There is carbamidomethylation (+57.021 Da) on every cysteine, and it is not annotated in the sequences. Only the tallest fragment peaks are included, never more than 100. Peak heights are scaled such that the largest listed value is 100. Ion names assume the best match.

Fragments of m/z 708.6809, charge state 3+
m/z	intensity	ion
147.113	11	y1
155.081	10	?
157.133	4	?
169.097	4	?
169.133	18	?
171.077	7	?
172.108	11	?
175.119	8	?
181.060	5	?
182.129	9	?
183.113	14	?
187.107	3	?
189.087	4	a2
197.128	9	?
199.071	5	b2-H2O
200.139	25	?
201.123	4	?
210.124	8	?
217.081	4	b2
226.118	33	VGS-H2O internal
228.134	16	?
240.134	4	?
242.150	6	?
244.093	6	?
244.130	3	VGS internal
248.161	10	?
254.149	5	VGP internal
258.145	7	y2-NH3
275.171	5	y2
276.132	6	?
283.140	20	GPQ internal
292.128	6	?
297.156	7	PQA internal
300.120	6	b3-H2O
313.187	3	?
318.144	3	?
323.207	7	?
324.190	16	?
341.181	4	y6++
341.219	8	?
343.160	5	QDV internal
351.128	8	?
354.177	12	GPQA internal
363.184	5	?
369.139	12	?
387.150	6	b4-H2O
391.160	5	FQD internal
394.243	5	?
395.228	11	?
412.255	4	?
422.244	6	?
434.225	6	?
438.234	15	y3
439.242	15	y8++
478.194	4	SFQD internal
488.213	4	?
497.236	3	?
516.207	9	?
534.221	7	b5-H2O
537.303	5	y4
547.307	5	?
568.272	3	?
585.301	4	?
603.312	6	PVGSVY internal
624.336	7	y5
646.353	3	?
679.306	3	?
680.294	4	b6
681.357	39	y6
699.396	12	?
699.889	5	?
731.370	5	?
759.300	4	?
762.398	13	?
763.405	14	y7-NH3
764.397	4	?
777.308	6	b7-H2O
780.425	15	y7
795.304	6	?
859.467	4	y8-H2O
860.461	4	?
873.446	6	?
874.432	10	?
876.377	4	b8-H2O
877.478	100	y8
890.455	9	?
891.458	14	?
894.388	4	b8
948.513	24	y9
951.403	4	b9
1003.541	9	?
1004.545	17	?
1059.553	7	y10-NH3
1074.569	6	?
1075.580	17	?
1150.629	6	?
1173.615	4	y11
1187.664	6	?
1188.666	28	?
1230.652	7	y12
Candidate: ESTSFQDVGPQAPVGSVYQK (0.99)
Mods: none | Molecular formula: C93H142N24O33 | Calculated monoisotopic mass: 2123.0171 Da | Error: +1.8 ppm | Protein: Drebrin-like protein (Dbnl, Q62418) | Species: Mus musculus | Order taken from the database: E1-S2, T3-Q6, D7-V8, P10-Q11

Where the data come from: Sampled organism(s): Mus musculus. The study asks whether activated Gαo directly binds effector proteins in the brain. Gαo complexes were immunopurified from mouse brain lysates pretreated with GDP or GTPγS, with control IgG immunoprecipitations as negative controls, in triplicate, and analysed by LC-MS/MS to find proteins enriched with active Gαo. Experimental condition: material: whole brain lysate immunoprecipitate; treatment: anti-Gαo IP, GTPγS; dose: 100 µM nucleotide; extract: gel plug in-gel tryptic digest. Peptides were generated by digestion with trypsin. How were the spectra acquired? On Q Exactive Plus, using HCD.